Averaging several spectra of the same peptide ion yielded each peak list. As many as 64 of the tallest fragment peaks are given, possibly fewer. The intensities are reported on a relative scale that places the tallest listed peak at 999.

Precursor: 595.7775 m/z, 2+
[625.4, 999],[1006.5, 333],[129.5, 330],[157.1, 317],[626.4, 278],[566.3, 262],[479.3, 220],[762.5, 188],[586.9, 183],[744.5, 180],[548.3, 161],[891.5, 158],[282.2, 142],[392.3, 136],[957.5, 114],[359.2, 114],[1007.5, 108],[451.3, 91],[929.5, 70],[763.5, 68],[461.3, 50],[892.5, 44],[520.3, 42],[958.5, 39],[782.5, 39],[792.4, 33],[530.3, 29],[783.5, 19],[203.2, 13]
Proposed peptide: SPDEHPFFSK
Certainty: 99%
PTMs: none
Monoisotopic mass: 1189.5404 Da
Order not shown by the fragments: S1-P2, P6-F8, S9-K10
Ion assignments: 625.4 [y5]; 1006.5 [y8]; 157.1 [a2]; 626.4 [y5 isotope]; 566.3 [b5]; 479.3 [b8^2+]; 762.5 [y6]; 586.9 [p-H2O^2+]; 744.5 [y6-H2O]; 548.3 [b5-H2O]; 891.5 [y7]; 282.2 [b3-H2O]; 957.5 [b8]; 1007.5 [y8 isotope]; 929.5 [a8]; 763.5 [y6 isotope]; 892.5 [y7 isotope]; 958.5 [b8 isotope]; 782.5 [a7]; 792.4 [b7-H2O]

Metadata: The sample was taken from Zea mays. Ions fragmented via HCD. Fragment masses are of low resolution, good to about 0.5 m/z.